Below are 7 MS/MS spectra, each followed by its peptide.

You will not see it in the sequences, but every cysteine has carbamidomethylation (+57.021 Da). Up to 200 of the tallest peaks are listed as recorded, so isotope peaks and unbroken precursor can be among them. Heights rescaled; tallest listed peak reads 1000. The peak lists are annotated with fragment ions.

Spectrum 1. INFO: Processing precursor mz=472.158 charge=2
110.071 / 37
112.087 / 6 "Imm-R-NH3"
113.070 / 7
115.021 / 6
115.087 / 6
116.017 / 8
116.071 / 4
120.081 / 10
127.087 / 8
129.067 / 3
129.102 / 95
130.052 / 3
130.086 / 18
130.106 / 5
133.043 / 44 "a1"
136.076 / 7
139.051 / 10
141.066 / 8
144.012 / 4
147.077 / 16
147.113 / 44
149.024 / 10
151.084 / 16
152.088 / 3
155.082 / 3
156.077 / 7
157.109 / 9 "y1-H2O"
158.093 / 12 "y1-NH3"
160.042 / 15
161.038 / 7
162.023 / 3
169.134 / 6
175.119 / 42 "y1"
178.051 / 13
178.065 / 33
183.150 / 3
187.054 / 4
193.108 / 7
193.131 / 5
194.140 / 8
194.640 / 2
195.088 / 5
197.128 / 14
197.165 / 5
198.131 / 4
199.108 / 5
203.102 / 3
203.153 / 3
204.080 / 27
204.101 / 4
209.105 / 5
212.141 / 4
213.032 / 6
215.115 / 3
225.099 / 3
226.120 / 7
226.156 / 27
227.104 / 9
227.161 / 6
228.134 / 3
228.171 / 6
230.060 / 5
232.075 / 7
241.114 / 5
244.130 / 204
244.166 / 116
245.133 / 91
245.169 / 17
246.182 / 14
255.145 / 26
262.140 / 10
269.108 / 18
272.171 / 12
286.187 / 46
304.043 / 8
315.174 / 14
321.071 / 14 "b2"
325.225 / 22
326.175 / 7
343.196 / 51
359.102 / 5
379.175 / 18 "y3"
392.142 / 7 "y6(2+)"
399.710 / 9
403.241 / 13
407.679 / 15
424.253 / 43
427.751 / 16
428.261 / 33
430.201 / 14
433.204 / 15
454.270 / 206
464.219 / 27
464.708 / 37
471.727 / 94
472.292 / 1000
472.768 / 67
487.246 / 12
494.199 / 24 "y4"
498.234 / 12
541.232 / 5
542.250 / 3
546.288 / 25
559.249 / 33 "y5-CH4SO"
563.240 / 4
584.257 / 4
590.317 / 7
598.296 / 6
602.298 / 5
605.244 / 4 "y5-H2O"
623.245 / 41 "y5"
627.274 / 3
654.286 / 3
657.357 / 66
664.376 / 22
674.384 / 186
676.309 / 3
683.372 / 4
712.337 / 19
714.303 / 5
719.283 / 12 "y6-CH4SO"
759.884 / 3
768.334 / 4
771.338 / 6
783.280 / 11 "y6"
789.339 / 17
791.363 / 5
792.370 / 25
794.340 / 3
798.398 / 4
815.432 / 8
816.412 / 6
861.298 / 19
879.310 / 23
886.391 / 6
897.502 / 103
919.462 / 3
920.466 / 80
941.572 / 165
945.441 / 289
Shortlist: {"CCEDGM(ox)R": "90%"}
PTMs: oxidation on M6
Neutral mass: 942.301 Da

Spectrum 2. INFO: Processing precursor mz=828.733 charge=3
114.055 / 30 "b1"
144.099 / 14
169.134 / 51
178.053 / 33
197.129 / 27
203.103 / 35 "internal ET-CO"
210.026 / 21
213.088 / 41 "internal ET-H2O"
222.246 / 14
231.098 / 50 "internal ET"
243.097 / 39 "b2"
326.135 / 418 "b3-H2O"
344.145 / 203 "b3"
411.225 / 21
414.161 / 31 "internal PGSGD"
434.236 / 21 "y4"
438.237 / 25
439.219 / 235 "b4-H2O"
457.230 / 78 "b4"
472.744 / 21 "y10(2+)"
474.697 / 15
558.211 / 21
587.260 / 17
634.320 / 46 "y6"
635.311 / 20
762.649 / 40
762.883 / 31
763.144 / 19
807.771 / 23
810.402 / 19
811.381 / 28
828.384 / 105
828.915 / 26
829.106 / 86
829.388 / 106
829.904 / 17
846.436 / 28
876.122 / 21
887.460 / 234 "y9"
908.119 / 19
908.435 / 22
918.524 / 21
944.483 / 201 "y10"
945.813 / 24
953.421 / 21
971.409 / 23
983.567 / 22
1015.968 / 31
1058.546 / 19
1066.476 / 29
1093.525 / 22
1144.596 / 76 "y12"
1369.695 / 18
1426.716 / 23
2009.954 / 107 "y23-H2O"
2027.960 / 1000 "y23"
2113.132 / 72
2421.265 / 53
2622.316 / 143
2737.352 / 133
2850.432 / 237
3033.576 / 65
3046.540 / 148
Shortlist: {"(ac)-AETLPGSGDSGPGTASLGPGVAETGTR": "90%"}
PTMs: acetylation on the N-terminus
From protein: Scaffold attachment factor B2 (SAFB2, Q14151)
Neutral mass: 2483.177 Da

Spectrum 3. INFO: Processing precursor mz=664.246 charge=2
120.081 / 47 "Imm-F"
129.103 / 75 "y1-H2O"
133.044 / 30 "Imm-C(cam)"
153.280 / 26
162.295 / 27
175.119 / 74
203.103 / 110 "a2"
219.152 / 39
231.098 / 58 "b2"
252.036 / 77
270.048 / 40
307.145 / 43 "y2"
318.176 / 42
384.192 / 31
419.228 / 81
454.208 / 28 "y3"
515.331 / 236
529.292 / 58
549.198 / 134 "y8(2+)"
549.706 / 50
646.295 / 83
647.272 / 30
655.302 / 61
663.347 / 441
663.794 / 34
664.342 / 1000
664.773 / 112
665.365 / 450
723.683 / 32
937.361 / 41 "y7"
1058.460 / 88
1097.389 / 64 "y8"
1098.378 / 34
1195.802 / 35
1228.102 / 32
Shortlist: {"TECGECHFCK": "90%"}
PTMs: only the fixed ones
From protein: Lysine-specific demethylase 2B (KDM2B, Q8NHM5)
Neutral mass: 1326.477 Da

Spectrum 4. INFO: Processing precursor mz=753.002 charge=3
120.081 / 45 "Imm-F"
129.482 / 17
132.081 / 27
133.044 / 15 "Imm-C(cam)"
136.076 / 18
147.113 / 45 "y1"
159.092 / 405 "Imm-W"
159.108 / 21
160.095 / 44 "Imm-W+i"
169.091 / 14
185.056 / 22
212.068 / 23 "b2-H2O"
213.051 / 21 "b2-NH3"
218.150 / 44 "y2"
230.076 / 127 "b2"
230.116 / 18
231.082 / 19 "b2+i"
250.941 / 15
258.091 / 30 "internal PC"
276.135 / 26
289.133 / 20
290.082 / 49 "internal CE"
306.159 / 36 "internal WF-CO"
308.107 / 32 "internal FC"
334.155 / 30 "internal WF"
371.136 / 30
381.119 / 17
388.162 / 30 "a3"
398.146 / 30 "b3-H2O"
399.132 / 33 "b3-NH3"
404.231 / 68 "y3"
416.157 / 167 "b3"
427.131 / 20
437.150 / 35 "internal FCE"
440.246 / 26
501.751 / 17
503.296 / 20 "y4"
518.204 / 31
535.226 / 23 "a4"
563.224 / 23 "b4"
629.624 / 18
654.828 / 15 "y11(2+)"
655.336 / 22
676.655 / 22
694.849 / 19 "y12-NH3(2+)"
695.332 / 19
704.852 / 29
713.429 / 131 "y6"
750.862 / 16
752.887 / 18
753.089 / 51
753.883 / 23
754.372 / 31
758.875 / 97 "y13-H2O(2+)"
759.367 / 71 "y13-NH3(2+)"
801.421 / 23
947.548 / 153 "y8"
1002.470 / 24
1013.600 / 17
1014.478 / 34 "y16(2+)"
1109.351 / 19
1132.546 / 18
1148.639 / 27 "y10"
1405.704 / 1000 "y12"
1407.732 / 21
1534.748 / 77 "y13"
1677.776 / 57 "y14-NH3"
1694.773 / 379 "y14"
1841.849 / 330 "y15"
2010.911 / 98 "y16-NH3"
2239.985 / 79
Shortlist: {"DNWFCEPCSNPHPLVWAK": "99%"}
PTMs: only the fixed ones
From protein: MYND-type zinc finger-containing chromatin reader ZMYND8 (ZMYND8, Q9ULU4)
Neutral mass: 2255.984 Da

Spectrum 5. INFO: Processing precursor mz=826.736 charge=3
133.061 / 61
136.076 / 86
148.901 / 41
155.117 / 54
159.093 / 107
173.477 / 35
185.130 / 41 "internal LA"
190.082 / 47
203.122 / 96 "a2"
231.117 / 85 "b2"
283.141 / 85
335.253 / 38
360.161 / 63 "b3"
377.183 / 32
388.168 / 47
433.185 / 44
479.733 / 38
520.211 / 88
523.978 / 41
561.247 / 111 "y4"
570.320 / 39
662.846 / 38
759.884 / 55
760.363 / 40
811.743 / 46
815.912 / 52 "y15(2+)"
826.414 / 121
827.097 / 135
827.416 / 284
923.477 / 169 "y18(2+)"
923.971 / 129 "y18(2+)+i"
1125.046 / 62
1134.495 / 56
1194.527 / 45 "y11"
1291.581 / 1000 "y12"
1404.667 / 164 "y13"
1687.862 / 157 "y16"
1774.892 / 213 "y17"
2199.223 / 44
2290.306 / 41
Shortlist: {"VMECLASGILLPGGPGLHDPCER": "90%"}
PTMs: only the fixed ones
From protein: Spermatid perinuclear RNA-binding protein (STRBP, Q96SI9)
Neutral mass: 2477.186 Da

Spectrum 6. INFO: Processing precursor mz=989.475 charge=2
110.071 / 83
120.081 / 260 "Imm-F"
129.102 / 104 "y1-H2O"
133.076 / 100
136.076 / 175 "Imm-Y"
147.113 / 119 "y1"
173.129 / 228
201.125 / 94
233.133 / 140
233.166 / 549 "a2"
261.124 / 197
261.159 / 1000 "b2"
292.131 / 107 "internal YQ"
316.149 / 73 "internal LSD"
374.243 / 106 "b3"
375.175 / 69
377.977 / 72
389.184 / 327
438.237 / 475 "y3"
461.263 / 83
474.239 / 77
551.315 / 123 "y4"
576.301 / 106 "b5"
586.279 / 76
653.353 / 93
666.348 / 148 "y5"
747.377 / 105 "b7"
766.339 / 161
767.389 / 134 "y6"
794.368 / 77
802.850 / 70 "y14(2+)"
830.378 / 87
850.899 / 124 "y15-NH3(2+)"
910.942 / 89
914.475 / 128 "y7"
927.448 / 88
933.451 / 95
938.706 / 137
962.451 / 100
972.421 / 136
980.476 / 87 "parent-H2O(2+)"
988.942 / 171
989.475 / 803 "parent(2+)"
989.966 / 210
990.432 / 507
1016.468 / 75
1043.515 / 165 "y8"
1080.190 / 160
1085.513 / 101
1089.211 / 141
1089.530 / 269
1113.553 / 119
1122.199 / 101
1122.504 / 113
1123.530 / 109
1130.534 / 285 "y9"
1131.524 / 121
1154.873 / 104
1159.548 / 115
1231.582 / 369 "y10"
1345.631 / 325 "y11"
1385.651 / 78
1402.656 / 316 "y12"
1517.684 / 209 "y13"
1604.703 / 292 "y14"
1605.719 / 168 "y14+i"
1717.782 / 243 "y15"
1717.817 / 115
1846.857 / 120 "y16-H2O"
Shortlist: {"LFLSDGNTSEFTDIYQK": "99%"}
PTMs: none
From protein: Inhibitor of Bruton tyrosine kinase (IBTK, Q9P2D0)
Neutral mass: 1976.935 Da

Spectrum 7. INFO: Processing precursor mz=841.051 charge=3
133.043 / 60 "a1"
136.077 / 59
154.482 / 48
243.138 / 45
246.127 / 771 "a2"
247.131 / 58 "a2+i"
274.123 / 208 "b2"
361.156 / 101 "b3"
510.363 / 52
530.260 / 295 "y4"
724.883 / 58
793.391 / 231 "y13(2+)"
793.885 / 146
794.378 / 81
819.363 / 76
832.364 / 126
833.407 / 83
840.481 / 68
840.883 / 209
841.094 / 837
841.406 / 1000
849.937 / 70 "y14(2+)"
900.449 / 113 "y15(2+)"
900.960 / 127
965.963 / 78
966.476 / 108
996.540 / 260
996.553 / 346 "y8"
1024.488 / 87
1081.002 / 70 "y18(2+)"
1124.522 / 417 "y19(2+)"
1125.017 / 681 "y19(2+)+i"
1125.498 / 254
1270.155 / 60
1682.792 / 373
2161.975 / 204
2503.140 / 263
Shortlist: {"CLSDDMTLSNLCDPQLKPEER": "90%"}
PTMs: only the fixed ones
From protein: Thrombospondin type-1 domain-containing protein 4 (THSD4, Q6ZMP0)
Neutral mass: 2520.131 Da

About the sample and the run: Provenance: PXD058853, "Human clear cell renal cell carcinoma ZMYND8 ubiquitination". Organism of origin: Homo sapiens. Digestion: trypsin. Instrument used: LTQ Orbitrap Elite. Peaks come from MaxQuant's processed lists, in which most multiply charged fragments are given as 1+.